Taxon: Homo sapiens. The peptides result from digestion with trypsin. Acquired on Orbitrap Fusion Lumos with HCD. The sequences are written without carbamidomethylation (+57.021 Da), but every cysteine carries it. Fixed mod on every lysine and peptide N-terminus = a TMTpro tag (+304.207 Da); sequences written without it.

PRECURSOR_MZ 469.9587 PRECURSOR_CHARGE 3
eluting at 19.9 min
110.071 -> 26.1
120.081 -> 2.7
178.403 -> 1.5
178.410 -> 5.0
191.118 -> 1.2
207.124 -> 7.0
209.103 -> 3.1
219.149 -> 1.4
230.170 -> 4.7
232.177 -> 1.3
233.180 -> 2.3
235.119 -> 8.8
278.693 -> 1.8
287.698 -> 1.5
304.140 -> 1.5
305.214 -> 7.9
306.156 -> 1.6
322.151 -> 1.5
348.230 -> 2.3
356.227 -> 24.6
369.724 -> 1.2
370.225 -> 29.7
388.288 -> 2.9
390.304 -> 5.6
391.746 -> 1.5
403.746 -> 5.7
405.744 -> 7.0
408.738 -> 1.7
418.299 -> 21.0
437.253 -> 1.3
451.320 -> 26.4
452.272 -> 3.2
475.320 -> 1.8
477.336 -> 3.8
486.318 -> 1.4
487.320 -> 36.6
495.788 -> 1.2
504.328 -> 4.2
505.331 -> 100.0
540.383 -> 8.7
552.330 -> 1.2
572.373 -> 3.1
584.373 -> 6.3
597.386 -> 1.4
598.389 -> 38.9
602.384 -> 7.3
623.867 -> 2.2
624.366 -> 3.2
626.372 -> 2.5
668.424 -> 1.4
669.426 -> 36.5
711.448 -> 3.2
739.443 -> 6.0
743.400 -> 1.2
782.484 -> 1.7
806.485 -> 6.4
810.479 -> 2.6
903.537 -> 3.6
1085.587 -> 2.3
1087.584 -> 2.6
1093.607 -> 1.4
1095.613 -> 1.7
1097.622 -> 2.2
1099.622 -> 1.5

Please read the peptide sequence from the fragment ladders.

The precursor m/z of 469.9587 at charge 3+ translates to a neutral mass of 1406.854 Da.

y ladder, read from the C-terminal end, beginning with water plus a proton (19.018):
y1 451.320: +432.302 = K(+304.21)
y2 598.389: +147.069 = F
y3 669.426: +71.037 = A
y4 806.485: +137.059 = H
y5 903.537: +97.052 = P
Difference between MH+ and the last y ion: 504.32 = maybe L/I + S, or T + V, after taking off the terminal +304.21; order not shown

b series, read from the N-terminus, beginning at a proton (1.007):
b1 418.299: +417.292 = L/I with the terminal +304.21
b2 505.331: +87.032 = S
b3 602.384: +97.053 = P
b4 739.443: +137.059 = H
b5 810.479: +71.036 = A
Subtract the last b ion from the whole peptide (MH+, less water): 579.37 = maybe F + K(+304.21); order not shown

Peptide: LSPHAFK | calculated mass: 1406.853 Da. Telling L from I takes more than these masses.

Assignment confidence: 0.99
Fragment ions:
ion	m/z
immonium H	110.07
immonium F	120.08
PH-CO internal	207.12
HA internal	209.10
PH internal	235.12
SPH-H2O internal	304.14
intact tag	305.21
PHA internal	306.16
SPH internal	322.15
b4 2+	370.23
a1	390.30
y4 2+	403.75
b5 2+	405.74
b1	418.30
y1	451.32
y5 2+	452.27
a2	477.34
b2-H2O	487.32
y6 2+	495.79
b2	505.33
b3-H2O	584.37
y2	598.39
b3	602.38
y3	669.43
a4	711.45
b4	739.44
a5	782.48
y4	806.49
b5	810.48
y5	903.54